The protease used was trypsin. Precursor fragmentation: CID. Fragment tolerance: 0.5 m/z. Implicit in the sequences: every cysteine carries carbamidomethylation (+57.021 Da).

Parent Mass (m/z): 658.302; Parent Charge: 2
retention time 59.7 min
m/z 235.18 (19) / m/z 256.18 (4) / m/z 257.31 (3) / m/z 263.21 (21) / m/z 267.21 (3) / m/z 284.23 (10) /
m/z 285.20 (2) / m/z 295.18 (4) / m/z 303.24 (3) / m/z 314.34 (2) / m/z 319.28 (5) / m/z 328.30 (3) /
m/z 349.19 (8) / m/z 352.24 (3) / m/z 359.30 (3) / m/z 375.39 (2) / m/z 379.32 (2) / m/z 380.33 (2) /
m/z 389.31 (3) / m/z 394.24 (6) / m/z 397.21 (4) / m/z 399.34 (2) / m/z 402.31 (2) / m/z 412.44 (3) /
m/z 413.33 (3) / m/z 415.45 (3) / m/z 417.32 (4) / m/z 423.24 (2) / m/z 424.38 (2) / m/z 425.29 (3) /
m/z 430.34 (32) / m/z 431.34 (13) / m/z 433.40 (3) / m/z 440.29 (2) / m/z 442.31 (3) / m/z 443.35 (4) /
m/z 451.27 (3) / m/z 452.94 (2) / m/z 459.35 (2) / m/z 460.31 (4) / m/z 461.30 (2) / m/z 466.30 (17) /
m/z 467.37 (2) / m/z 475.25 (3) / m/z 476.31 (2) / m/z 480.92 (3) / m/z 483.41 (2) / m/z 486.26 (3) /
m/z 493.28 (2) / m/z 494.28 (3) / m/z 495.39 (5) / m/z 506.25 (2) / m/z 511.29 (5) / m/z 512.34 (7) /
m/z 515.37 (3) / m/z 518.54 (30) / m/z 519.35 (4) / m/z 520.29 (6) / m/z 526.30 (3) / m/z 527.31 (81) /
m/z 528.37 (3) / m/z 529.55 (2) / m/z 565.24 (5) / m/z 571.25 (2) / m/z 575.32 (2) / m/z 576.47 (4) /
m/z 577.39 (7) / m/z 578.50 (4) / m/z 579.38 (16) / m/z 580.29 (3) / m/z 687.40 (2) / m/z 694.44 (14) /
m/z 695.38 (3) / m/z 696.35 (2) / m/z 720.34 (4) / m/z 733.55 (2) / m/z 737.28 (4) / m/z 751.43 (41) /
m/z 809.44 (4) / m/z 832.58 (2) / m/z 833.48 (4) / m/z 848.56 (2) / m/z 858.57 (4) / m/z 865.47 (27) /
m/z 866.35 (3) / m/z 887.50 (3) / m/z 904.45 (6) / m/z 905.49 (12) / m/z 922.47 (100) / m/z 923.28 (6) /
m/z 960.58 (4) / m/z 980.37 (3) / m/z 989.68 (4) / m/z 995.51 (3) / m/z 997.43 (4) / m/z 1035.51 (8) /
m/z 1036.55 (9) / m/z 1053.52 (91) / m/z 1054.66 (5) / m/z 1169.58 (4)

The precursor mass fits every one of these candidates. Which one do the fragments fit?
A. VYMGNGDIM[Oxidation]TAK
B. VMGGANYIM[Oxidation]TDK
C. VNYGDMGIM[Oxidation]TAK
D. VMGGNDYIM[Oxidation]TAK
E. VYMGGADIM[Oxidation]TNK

Option A: VYMGNGDIM[Oxidation]TAK.

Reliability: near certain, 98%
Explained peaks: 235.18 a2, 263.21 b2, 319.28 y3, 394.24 b3, 423.24 a4, 451.27 b4, 466.30 y4, 467.37 y4 13C, 518.54 y10-H2O++, 527.31 y10++, 565.24 b5, 579.38 y5, 580.29 y5 13C, 694.44 y6, 695.38 y6 13C, 720.34 b7-NH3, 737.28 b7, 751.43 y7, 833.48 b8-NH3, 865.47 y8, 866.35 y8 13C, 904.45 y9-H2O, 905.49 y9-NH3, 922.47 y9, 923.28 y9 13C, 997.43 b9, 1035.51 y10-H2O, 1036.55 y10-NH3, 1053.52 y10, 1054.66 y10 13C, 1169.58 b11